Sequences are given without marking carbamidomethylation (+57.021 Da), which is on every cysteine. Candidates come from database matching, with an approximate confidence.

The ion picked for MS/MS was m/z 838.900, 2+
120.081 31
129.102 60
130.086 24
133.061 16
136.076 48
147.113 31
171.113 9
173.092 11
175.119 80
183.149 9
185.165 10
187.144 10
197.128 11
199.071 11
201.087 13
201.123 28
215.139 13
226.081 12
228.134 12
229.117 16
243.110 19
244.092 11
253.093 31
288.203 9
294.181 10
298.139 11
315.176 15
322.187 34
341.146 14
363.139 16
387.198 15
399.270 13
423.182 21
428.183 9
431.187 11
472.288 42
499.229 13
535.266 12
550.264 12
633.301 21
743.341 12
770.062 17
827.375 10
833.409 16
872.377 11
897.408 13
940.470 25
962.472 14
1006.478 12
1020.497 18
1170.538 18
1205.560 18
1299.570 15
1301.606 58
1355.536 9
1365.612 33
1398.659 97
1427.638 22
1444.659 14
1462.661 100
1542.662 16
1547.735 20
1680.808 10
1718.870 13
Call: LTPPNEQSIM[Oxidation]YPDR
Probability correct: 0.90
Could also be: none close
Modifications: oxidation on M10
Elemental formula: C72H113N19O25S
Calculated monoisotopic mass: 1675.7876 Da
Bond coverage: 6 of 13
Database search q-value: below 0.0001
Precursor neutral mass: 1675.785 Da
Labelled peaks: y1 at 175.119, y3 at 387.198, y4 at 550.264, y7 at 897.408, y11 at 1365.612, y12 at 1462.661, b2 at 215.139, y5-64 at 633.301, y7-64 at 833.409, y11-64 at 1301.606, y12-64 at 1398.659, y12-18 at 1444.659, b2-18 at 197.128, b3-18 at 294.181, a2 at 187.144, internal-PNE at 341.146, imm Y at 136.076

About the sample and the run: The sample material stems from Schistosoma mansoni. Experimental condition: material: male posterior third (back end); time: adult, 45 days after mouse infection; sex: male. The peptides come from proteins digested with trypsin.